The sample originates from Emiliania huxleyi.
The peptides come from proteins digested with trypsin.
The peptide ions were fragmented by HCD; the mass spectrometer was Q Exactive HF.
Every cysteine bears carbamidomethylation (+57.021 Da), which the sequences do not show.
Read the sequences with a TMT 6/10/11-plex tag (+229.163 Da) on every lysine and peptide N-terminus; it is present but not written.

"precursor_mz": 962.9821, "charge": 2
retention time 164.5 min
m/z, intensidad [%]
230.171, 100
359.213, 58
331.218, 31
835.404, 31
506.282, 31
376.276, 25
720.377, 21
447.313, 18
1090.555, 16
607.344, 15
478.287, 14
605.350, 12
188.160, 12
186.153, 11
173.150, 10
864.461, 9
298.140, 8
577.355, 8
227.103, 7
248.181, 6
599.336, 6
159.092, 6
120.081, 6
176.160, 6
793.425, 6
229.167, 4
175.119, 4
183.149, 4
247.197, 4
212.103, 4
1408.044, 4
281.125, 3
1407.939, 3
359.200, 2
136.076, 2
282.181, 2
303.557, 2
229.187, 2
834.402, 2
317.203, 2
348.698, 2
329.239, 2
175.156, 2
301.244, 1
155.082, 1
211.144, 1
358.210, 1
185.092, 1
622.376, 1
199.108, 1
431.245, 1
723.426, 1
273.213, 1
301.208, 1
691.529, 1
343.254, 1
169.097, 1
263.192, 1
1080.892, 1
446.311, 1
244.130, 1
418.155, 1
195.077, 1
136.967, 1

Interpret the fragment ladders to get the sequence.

The 2+ precursor at m/z 962.9821 corresponds to a neutral mass of 1923.950 Da.

y ladder (C-terminus first), start = water + proton (19.018):
y1 376.276: +357.258 = K(+229.16)
y2 447.313: +71.037 = A
y3 607.344: +160.031 = C(+57.02)
y4 793.425: +186.081 = W
y5 864.461: +71.036 = A
y7 1090.555: +226.094 = a gap consistent with E + P
Delta mass, final y ion to intact peptide (MH+): 834.40 = a gap (residues unknown)

We read the b series from the N-terminus, starting from a proton (1.007):
b1 359.213: +358.206 = E with the terminal +229.16
b2 506.282: +147.069 = F
b3 605.350: +99.068 = V
b4 720.377: +115.027 = D
b5 835.404: +115.027 = D

That gives EFVDD[226.094 Da]AWCAK; these steps do not settle the rest.

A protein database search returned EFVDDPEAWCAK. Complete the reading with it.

226.094: PE, 226.095 by calculation
The whole peptide comes to 1923.944 Da, against 1923.950 measured.

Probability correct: 99%
Annotated peaks:
cleaved tag 230.171
b1 359.213
a1 331.218
b5 835.404
b2 506.282
y1 376.276
b4 720.377
y2 447.313
y7 1090.555
y3 607.344
a2 478.287
b3 605.350
y5 864.461
internal PEA 298.140
a3 577.355
internal PE 227.103
imm. W 159.092
imm. F 120.081
y4 793.425
internal PE-CO 199.108
internal AWC 418.155